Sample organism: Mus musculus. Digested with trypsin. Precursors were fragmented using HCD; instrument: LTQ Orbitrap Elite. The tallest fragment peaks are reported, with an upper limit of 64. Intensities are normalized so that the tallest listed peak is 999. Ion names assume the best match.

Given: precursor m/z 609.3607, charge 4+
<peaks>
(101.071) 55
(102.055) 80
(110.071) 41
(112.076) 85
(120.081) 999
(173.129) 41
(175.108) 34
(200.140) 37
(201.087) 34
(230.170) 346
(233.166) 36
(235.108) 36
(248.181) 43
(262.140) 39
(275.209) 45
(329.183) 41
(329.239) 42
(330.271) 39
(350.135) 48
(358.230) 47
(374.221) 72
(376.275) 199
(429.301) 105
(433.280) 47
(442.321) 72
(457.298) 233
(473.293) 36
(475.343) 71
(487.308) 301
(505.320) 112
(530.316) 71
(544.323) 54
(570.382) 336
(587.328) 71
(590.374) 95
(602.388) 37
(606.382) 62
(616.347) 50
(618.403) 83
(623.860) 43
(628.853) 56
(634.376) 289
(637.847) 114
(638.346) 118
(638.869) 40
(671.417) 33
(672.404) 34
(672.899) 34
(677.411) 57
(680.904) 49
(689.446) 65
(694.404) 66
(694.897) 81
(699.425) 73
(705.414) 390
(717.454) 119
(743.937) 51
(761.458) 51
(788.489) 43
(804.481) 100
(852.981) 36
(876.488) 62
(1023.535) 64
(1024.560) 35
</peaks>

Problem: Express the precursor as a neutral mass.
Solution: Take the m/z, subtract 1.00728, multiply what remains by 4, and you get 2433.414 Da.

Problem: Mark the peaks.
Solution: y1 +K(+229.16) 376.275 | y2 +E 505.320 | y3 +L 618.403 | y6++ +K(+229.16)DL 602.388 | b2 +(+229.16)-AG 358.230 | b3 +V 457.298 | b4 +L 570.382 | b5 +F 717.454 | b6 +A 788.489 | y2-H2O 487.308 | a3 429.301 | internal AE 201.087 | internal K(+229.16)D 473.293 | immonium Q 101.071 | immonium E 102.055 | immonium F 120.081 | intact tag 230.170

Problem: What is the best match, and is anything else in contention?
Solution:
  (+229.16)-AGVLFAEDQAK(+229.16)DLLEK(+229.16)	very high

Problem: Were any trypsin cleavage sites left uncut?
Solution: Missed cleavage count: 1; located after K11.